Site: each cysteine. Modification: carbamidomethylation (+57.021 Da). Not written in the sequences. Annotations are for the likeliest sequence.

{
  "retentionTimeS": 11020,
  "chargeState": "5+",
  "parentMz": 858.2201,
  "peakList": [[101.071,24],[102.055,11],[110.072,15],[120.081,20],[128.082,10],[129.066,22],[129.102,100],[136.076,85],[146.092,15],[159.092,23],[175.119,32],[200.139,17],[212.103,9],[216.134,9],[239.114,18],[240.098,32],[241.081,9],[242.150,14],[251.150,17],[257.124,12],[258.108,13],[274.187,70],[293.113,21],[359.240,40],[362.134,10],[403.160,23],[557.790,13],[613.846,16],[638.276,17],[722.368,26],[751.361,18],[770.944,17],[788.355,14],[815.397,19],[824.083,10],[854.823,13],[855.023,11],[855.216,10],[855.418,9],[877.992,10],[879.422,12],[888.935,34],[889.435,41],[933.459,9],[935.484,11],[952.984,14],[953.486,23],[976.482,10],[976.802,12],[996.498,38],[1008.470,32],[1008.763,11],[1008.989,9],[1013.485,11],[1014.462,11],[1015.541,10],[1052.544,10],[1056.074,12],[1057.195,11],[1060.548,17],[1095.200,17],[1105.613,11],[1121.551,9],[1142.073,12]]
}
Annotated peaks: y1 175.119, y3 359.240, y10^2 557.790, y13^2 722.368, y15^2 815.397, y16^2 888.935, y17^2 952.984, y18^2 996.498, y19^2 1060.548, y20^2 1142.073, y24^3 933.459, b2 257.124, b2-H2O 239.114, b2-NH3 240.098, b3-NH3 403.160, b7-H2O 788.355, a1 101.071, prec-NH3^5 854.823, internal-AK 200.139, internal-KS 216.134, internal-LQ 242.150, internal-QE 258.108, internal-YE 293.113, Imm-E 102.055, Imm-F 120.081, Imm-Y 136.076, Imm-W 159.092, prec-NH3^5 M+1 855.023, y16^2 M+1 889.435, y17^2 M+1 953.486
Possible sequences:
  QQYESVAAKNLQEAEEWYKSKFADLSEAANRNNDALR	0.90
Formula: C185H284N54O64
Theoretical neutral mass: 4286.0628 Da
Matched intensity: 54%
Backbone bonds with an ion: 12 of 36
Protein: Vimentin (VIM, P08670)
Location: 274-310
Organism: Homo sapiens
Precursor neutral mass: 4286.064 Da

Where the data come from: Organism(s): Homo sapiens. Conditions of this sample: material: peripheral blood mononuclear cells; treatment: untreated control; extract: nuclear proteins; method: Q Exactive LC-MS/MS. Enzyme: trypsin. Peptides were fragmented with HCD.